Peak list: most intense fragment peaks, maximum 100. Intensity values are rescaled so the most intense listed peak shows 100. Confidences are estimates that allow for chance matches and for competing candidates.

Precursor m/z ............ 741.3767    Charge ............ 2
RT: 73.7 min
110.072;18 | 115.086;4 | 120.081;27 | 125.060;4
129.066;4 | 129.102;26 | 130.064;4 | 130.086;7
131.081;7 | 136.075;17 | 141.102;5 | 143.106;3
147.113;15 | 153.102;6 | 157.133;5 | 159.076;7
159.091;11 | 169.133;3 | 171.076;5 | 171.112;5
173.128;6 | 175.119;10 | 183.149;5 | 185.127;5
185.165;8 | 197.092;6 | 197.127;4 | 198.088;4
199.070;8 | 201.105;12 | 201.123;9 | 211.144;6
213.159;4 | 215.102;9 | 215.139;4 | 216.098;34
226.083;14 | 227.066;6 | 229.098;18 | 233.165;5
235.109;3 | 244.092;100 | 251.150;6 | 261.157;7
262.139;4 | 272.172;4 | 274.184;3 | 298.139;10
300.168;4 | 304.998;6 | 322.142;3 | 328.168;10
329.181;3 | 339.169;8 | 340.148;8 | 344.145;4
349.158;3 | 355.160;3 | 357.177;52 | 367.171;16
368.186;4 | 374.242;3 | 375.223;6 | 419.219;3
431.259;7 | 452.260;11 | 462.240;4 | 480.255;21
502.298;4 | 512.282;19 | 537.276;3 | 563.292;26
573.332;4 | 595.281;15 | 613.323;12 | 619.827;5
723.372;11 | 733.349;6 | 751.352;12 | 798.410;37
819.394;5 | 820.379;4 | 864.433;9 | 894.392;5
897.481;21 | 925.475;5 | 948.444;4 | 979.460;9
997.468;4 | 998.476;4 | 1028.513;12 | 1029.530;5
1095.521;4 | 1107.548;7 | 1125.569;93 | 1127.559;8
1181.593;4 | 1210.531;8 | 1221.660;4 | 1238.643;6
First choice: NELPMVGGATHLDK, 0.99
Mods: none; Calculated monoisotopic mass: 1480.7344 Da; Cleavages seen: 10 of 13; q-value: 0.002; Cleavage: one end was not made by the enzyme; Residues whose order the peaks leave open: N1-E2, G7-A9
Assigned peaks:
147.113  y_1+
262.139  y_2+
375.223  y_3+
512.282  y_4+
613.323  y_5+
798.410  y_8+
897.481  y_9+
1028.513  y_10+
1125.569  y_11+
563.292  y_11++
1238.643  y_12+
619.827  y_12++
244.092  b_2+
357.177  b_3+
129.102  y_1-H2O+
130.086  y_1-NH3+
723.372  y_7-H2O+
1107.548  y_11-H2O+
226.083  b_2-H2O+
227.066  b_2-NH3+
339.169  b_3-H2O+
340.148  b_3-NH3+
216.098  a_2+
329.181  a_3+
129.066  internal GA
183.149  internal LP-CO
201.105  internal PM-CO
211.144  internal LP
229.098  internal PM
251.150  internal HL
328.168  internal PMV
367.171  internal GATH
110.072  imm H

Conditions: The digest was prepared with trypsin. Setup: Q Exactive HF-X, HCD.